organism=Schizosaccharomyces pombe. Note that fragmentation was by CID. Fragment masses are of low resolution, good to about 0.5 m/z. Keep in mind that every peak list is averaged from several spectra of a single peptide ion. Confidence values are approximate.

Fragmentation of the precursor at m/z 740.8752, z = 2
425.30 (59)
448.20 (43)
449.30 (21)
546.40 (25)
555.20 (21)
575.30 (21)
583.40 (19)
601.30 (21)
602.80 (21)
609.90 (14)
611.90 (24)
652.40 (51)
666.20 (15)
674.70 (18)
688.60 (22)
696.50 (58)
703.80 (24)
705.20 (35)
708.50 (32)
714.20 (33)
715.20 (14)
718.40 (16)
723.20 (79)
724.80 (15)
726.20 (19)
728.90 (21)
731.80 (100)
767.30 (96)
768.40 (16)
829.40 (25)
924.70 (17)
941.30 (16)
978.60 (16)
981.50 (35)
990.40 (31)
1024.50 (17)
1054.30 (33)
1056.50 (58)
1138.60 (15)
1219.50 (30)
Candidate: Q[Gln->pyro-Glu]FIQTLDGGLYSR, 0.99
Modified residues: cyclisation to pyroglutamate on Q1
Chemical formula: C67H101N17O21
Bond coverage: 8 of 12
Species: Schizosaccharomyces pombe
Interpreted peaks: 425.30 = y3 | 555.20 = y10++ | 583.40 = b5-H2O | 601.30 = b5 | 611.90 = y11++ | 652.40 = y6 | 714.20 = b6 | 715.20 = b6 13C | 731.80 = parent-H2O++ | 767.30 = y7 | 768.40 = y7 13C | 829.40 = b7 | 981.50 = y9 | 1056.50 = b10 | 1219.50 = b11